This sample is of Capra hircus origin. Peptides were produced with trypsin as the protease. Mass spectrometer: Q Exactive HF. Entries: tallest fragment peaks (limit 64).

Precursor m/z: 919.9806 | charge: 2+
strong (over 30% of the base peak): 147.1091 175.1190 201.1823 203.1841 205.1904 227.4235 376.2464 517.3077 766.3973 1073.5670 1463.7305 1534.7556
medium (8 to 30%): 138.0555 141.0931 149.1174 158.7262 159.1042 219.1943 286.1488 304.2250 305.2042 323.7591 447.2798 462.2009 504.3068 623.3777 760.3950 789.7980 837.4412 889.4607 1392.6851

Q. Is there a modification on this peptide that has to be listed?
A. Yes, the peptide is modified: an iTRAQ 8-plex tag on the N-terminus.

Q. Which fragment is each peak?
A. 175.12 y1 | 517.31 y4 | 760.40 y6 | 1073.57 y9 | 1392.69 y12 | 1463.73 y13 | 376.25 b1 | 447.28 b2 | 504.31 b3 | 766.40 b5 | 837.44 b6 | 286.15 y2-17

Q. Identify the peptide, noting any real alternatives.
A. (+304.21)-AAGFDAIEQDLTQR (confident, 99%)

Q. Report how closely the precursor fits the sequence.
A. From the calculated m/z, 919.9811, an error of -0.6 ppm follows.

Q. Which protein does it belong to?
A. Antiviral innate immune response receptor RIG-I (RIGI, A0A8C2R0L0), residues 675 to 688.